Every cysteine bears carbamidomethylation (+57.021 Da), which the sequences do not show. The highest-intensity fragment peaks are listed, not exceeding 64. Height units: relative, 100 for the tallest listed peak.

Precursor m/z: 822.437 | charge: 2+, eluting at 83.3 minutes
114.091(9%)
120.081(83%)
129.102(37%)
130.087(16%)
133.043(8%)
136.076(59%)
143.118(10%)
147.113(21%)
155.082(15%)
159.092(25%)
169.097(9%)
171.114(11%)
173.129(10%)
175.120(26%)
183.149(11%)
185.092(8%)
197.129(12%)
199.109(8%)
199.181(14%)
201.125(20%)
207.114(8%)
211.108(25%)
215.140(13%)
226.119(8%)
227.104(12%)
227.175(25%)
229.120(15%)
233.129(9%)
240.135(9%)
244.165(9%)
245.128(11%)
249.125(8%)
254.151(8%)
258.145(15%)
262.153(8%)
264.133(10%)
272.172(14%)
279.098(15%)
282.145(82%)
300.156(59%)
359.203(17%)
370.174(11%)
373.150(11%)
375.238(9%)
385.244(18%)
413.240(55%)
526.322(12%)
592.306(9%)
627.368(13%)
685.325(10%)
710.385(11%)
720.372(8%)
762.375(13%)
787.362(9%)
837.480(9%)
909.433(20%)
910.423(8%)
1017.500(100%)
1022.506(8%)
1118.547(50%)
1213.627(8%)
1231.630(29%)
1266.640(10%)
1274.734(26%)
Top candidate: (ac)-VSALLTPAEQTGTWK (0.90)
Chemical formula: C74H118N18O24
Share of listed intensity explained: 56%
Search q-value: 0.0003
Protein match: Apolipoprotein B-100 (APOB, P04114)
Labelled peaks: 147.113: y1 | 592.306: y5 | 720.372: y6 | 1017.500: y9 | 1118.547: y10 | 1231.630: y11 | 229.120: b2 | 300.156: b3 | 413.240: b4 | 526.322: b5 | 627.368: b6 | 129.102: y1-H2O | 130.087: y1-NH3 | 1213.627: y11-H2O | 211.108: b2-H2O | 282.145: b3-H2O | 114.091: a1 | 201.125: a2 | 385.244: a4 | 169.097: internal PA | 171.114: internal TP-CO | 197.129: internal LT-H2O | 199.109: internal TP | 199.181: internal LL-CO | 215.140: internal LT | 227.175: internal LL | 159.092: W immonium

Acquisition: The sample comes from Homo sapiens. Protein cleavage by trypsin. Acquisition was done on Q Exactive HF.